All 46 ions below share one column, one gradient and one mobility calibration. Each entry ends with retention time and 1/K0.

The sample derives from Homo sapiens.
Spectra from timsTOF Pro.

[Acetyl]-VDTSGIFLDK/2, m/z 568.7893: 59.4 min, 1/K0 0.875
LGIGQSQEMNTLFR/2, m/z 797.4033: 66.5 min, 1/K0 1.078
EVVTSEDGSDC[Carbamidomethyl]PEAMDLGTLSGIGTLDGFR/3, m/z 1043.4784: 94.5 min, 1/K0 1.030
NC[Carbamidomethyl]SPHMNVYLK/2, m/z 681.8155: 33.5 min, 1/K0 0.988
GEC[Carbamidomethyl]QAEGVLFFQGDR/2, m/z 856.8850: 63.8 min, 1/K0 1.064
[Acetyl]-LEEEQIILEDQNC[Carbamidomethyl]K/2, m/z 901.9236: 90.1 min, 1/K0 1.183
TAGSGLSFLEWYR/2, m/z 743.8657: 83.5 min, 1/K0 1.005
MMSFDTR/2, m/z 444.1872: 36.3 min, 1/K0 0.802
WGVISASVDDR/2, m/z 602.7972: 51.8 min, 1/K0 0.904
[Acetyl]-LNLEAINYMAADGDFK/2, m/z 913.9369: 93.8 min, 1/K0 1.123
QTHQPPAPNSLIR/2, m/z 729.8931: 32.6 min, 1/K0 1.003
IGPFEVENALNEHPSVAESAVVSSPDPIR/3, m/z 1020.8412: 78.9 min, 1/K0 1.030
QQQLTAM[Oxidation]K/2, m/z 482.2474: 9.1 min, 1/K0 0.818
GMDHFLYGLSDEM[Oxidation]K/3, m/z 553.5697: 58.1 min, 1/K0 0.800
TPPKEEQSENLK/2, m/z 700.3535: 15.6 min, 1/K0 1.000
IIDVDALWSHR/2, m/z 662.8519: 56.7 min, 1/K0 0.952
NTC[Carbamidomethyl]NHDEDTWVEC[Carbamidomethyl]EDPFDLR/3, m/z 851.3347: 69.2 min, 1/K0 0.930
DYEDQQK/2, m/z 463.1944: 2.9 min, 1/K0 0.788
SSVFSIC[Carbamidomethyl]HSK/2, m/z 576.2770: 29.5 min, 1/K0 0.917
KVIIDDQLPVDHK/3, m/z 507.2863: 39.4 min, 1/K0 0.820
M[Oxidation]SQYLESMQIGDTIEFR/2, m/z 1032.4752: 76.5 min, 1/K0 1.182
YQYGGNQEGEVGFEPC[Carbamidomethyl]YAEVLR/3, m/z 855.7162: 72.1 min, 1/K0 0.963
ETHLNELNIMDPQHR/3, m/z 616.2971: 46.6 min, 1/K0 0.895
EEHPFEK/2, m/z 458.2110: 7.6 min, 1/K0 0.800
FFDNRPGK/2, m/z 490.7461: 22.5 min, 1/K0 0.828
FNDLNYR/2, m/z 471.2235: 33.0 min, 1/K0 0.832
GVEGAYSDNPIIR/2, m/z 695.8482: 48.3 min, 1/K0 0.999
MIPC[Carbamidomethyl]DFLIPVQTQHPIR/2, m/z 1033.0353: 75.2 min, 1/K0 1.216
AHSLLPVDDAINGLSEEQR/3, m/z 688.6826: 66.3 min, 1/K0 0.872
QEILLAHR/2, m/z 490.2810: 27.6 min, 1/K0 0.854
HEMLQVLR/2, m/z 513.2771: 36.8 min, 1/K0 0.869
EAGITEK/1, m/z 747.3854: 3.9 min, 1/K0 1.073
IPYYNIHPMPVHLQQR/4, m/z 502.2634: 53.2 min, 1/K0 0.860
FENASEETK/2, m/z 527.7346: 14.9 min, 1/K0 0.845
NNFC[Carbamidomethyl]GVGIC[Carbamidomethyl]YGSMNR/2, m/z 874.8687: 54.0 min, 1/K0 1.072
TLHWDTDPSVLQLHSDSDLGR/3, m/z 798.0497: 64.1 min, 1/K0 0.947
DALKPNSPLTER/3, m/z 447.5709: 34.3 min, 1/K0 0.794
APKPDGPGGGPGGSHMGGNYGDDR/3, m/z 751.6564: 24.4 min, 1/K0 0.890
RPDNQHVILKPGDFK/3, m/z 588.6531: 31.2 min, 1/K0 0.895
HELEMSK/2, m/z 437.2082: 8.0 min, 1/K0 0.801
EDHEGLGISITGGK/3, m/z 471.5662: 43.0 min, 1/K0 0.774
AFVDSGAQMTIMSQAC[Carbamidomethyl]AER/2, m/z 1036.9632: 62.3 min, 1/K0 1.193
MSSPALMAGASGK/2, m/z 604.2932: 38.5 min, 1/K0 0.920
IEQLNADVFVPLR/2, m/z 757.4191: 76.4 min, 1/K0 1.042
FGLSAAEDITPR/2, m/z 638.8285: 57.5 min, 1/K0 0.990
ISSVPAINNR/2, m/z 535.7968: 33.3 min, 1/K0 0.845